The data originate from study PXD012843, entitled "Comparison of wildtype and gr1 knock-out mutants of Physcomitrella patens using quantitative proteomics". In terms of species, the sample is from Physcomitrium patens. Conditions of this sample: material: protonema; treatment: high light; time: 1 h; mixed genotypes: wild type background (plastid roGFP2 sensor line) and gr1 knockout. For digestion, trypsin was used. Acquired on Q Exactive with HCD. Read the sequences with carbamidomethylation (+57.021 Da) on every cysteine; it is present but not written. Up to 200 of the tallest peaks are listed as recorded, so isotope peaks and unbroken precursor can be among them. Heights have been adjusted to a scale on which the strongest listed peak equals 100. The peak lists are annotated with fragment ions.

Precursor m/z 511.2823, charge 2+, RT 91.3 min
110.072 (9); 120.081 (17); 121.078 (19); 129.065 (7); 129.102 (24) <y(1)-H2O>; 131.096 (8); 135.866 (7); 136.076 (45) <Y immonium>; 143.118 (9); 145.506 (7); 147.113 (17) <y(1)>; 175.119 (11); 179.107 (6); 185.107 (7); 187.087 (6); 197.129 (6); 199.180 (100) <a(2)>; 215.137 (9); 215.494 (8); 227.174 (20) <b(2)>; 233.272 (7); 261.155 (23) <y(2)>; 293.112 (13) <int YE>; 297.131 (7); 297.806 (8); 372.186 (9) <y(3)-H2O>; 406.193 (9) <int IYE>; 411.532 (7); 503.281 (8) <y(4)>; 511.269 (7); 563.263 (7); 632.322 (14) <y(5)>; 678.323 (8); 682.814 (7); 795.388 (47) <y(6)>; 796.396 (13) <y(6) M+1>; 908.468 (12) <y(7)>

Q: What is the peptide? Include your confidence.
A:
1) IIYELENK, probability 99%

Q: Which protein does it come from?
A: Translocon-associated protein subunit alpha (LOC112277333, A0A2K1ID97), residues 160 to 167.

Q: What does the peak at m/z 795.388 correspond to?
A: The peak at m/z 795.388 is the ion y(6), which here means the last 6 residues (YELENK), charge 1+.

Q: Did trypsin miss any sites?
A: Zero missed sites.